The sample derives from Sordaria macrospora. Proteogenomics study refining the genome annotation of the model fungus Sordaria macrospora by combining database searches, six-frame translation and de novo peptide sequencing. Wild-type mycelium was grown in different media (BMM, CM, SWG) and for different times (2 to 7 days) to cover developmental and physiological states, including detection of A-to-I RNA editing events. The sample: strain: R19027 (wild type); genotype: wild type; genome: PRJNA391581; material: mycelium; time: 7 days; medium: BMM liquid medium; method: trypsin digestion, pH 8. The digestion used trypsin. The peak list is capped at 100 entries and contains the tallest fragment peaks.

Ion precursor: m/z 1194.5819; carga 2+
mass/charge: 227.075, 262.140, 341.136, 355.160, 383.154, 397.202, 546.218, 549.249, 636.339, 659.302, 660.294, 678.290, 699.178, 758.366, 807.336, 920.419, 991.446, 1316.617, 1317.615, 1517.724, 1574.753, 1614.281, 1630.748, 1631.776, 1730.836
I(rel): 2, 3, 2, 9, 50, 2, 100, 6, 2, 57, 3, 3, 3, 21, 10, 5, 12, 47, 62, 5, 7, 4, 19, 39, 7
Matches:
1. DN(-nh3)GIYLVGGSIPEVAIEEGTEDK: fair, 70%
Neutral mass: 2387.149 Da
Ions assigned: {"b5": 546.218, "y12 isotope": 1317.615, "b6": 659.302, "b4": 383.154, "y12": 1316.617, "b7": 758.366, "y9": 991.446, "y7": 807.336, "a4": 355.160, "y5": 549.249, "y8": 920.419, "y6": 678.290, "y2": 262.140}